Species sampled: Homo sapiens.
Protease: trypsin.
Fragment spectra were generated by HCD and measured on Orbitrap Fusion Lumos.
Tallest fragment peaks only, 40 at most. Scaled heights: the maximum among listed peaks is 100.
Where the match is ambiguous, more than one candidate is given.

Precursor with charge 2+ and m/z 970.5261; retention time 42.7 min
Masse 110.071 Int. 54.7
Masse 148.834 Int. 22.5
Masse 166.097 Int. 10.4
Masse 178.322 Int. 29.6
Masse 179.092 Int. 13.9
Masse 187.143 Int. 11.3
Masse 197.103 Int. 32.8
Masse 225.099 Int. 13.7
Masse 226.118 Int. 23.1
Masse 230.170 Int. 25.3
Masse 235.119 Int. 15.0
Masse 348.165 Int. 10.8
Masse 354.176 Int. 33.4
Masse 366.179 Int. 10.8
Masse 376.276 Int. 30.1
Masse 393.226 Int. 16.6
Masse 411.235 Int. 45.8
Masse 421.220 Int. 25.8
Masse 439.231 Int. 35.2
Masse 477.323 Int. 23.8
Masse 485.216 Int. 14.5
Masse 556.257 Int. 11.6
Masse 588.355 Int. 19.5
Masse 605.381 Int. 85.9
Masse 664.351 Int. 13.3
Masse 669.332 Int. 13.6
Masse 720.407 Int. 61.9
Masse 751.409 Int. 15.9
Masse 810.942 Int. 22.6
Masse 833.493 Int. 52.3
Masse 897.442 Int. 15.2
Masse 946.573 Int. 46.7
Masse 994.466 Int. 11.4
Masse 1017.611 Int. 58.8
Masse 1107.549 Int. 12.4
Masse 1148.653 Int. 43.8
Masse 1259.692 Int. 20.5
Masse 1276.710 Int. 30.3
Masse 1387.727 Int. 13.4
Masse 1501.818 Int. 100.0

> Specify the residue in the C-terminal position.
Lysine [K].

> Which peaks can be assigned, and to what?
376.276 (y1); 477.323 (y2); 605.381 (y3); 720.407 (y4); 833.493 (y5); 946.573 (y6); 1017.611 (y7); 1148.653 (y8); 1276.710 (y9); 1501.818 (y11); 751.409 (y11 2+); 439.231 (b4); 994.466 (b9); 1107.549 (b10); 588.355 (y3-NH3); 1259.692 (y9-NH3); 1387.727 (y10-NH3); 810.942 (y12-H2O 2+); 421.220 (b4-H2O); 187.143 (a2); 411.235 (a4); 197.103 (int SH-CO); 225.099 (int SH); 226.118 (int PQ); 235.119 (int HP); 354.176 (int PQQ); 485.216 (int PQQM); 556.257 (int PQQMA); 669.332 (int PQQMAL); 110.071 (immonium H); 230.170 (tag ion)

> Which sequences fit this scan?
TLSHPQQMALLDQTK(+229.16)
How sure: 99%